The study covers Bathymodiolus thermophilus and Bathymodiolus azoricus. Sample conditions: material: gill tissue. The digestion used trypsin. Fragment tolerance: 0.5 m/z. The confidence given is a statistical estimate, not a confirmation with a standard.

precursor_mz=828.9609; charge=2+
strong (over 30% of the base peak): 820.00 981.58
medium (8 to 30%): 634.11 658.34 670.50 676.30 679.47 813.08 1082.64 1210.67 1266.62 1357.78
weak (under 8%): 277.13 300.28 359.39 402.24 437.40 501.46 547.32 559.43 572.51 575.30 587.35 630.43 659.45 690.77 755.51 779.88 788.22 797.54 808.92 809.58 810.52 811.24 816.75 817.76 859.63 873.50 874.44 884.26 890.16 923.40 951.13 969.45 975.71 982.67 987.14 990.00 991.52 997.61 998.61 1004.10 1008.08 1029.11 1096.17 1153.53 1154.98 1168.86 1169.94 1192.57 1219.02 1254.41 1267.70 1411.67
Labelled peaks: 359.39 is y(3) +IAR, 559.43 is y(5) +SL, 981.58 is y(9), 1082.64 is y(10) +T, 1210.67 is y(12) +GA, 1357.78 is y(13) +F, 679.47 is y(13)^2, 300.28 is b(2) +IW, 575.30 is b(5) +FGA, 676.30 is b(6) +T, 1411.67 is b(13), 1192.57 is y(12)-H2O, 670.50 is y(13)-H2O^2, 658.34 is b(6)-H2O, 755.51 is b(7)-H2O, 547.32 is a(5), 820.00 is prec-H2O^2, 659.45 is b(6)-H2O isotope, 982.67 is y(9) isotope
Suggested sequence: IWFGATPPDLSLIAR
Match confidence: near certain, 99%
PTMs: none; Formula: C79H121N19O20; Precursor error: +2.2 ppm; Share of listed intensity explained: 64%; Bonds covered: 7 of 14; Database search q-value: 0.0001; Neutral mass: 1655.907 Da; Order taken from the database: I1-W2, G4-A5, P7-L10, S11-L12, A14-R15